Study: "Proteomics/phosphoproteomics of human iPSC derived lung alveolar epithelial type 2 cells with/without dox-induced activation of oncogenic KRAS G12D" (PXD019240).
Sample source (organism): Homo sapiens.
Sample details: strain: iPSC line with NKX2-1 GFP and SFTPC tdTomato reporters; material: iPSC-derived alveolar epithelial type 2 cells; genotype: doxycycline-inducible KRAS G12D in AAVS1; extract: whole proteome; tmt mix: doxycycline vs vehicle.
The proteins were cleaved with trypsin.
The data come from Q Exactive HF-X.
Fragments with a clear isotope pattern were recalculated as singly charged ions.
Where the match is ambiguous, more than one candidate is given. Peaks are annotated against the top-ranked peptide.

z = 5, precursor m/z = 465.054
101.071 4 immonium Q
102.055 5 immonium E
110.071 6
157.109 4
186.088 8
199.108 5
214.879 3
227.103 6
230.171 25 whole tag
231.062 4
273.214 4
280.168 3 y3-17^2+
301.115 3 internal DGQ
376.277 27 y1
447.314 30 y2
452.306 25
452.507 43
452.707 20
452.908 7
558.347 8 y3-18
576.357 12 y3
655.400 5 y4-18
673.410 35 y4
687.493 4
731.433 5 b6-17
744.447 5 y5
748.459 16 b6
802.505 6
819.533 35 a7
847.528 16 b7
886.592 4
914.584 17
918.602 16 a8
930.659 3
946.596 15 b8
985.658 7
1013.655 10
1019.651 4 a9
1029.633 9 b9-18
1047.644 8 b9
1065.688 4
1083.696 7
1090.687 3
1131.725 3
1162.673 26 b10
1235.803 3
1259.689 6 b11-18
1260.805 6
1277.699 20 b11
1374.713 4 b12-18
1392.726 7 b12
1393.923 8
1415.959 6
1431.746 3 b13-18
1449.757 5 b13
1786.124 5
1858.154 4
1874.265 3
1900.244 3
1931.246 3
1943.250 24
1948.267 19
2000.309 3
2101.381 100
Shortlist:
1) RPLRPQVVTDDDGQAPEAK(tmt) - confident, 99%
PTMs: a TMT 6/10/11-plex tag on K19 | Calculated mass: 2320.2338 Da | Share of listed intensity explained: 48% | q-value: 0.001 | Taxon: Homo sapiens | Stretches of unproven order: R1-Q6